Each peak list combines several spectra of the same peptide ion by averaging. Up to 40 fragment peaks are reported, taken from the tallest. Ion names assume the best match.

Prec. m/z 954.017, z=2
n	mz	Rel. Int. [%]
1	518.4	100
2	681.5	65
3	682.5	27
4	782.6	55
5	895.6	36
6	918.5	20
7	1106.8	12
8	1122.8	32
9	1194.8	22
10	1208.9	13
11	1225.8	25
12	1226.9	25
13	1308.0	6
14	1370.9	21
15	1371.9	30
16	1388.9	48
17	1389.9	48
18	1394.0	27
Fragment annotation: 518.4 = y4 | 681.5 = y5 +Y | 782.6 = y6 +T | 895.6 = y7 +L | 1122.8 = y9 +NL | 1394.0 = y12 +SLA | 1226.9 = b12 | 1208.9 = b12-H2O | 1371.9 = b13-H2O | 682.5 = y5 13C
First choice: EAVN[+0.9840]VSLANLLTYPFVR
Est. probability: 0.45
Lower-ranked matches: EAVNVSLAN[+0.9840]LLTYPFVR 0.45

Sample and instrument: Species of origin: Arabidopsis thaliana. Fragmented using CID. Fragment masses are of low resolution, good to about 0.5 m/z.